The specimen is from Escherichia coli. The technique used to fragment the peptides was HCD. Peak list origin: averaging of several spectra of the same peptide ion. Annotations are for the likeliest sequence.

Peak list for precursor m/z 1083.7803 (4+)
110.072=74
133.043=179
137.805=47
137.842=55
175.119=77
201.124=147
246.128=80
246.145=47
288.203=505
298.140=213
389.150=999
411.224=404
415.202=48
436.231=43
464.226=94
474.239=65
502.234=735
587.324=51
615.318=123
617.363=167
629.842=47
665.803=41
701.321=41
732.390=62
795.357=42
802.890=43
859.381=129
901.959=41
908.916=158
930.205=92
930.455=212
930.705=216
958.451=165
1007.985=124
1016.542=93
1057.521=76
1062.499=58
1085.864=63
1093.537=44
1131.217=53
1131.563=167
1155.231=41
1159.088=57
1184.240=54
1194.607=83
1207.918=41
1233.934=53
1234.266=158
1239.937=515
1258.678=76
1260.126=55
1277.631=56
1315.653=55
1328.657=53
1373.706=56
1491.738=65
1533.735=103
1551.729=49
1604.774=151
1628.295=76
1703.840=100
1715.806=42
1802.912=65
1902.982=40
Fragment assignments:
ion	m/z
y1	175.119
y2	288.203
y5	617.363
y6	732.390
y9	1016.542
y11	1258.678
y11^2+	629.842
y12	1373.706
y13	1533.735
y14	1604.774
y14^2+	802.890
y15	1703.840
y16	1802.912
y16^2+	901.959
y21^2+	1159.088
y22^2+	1194.607
y23^2+	1260.126
y24^2+	1328.657
y28^2+	1491.738
y32^3+	1131.217
y36^3+	1239.937
y37^3+	1277.631
b3	389.150
b4	502.234
b5	615.318
a2	201.124
a4	474.239
a5	587.324
int(PASAH)	464.226
immonium H	110.072
immonium C(cam)	133.043
y32^3+ 13C	1131.563
First choice: DIC(cam)LIPASAHGTNPASAHMAGMQVVVVAC(cam)DKNGNIDLTDLR (confidence 99%)
Chemical formula: C181H299N55O60S4
Calculated mass: 4331.0919 Da
Intensity explained: 63%
Bond coverage: 20 of 40
Source protein: Glycine dehydrogenase (decarboxylating) (gcvP, P33195)
Order not fixed by the main ion series: D1-C3, P6-A9, H10-N13, P14-A17, G21-V25, K31-N32, G33-I35, L37-D39